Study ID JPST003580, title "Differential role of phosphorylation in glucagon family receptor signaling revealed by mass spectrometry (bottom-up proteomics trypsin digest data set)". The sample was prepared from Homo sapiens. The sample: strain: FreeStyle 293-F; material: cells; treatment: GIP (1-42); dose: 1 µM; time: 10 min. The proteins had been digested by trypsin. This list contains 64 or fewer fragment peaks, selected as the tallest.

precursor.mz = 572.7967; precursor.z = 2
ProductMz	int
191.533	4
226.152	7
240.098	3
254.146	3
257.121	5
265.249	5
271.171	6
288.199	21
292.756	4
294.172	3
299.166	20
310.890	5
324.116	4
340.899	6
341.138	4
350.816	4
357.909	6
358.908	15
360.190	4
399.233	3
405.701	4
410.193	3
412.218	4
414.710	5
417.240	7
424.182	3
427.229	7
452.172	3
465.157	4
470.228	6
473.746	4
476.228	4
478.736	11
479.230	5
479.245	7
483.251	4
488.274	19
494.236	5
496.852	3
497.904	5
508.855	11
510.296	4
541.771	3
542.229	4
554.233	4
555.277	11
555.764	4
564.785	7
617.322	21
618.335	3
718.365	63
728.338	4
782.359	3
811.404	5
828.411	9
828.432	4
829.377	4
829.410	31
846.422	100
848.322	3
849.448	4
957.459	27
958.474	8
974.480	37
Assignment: (+57.02)-LQQTEAELR
Match probability: 85%
PTMs: carbamidomethylation on the N-terminus
Molecular formula: C47H81N15O18
Precursor mass error: -8.3 ppm
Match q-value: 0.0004
What each peak is: 257.121 = internal QQ | 271.171 = a2 | 288.199 = y2 | 299.166 = b2 | 399.233 = a3 | 410.193 = b3-NH3 | 414.710 = y7-H2O 2+ | 417.240 = y3 | 427.229 = b3 | 478.736 = y8-H2O 2+ | 479.230 = y8-NH3 2+ | 488.274 = y4 | 617.322 = y5 | 718.365 = y6 | 728.338 = b6 | 828.411 = y7-H2O | 829.410 = y7-NH3 | 846.422 = y7 | 957.459 = y8-NH3 | 974.480 = y8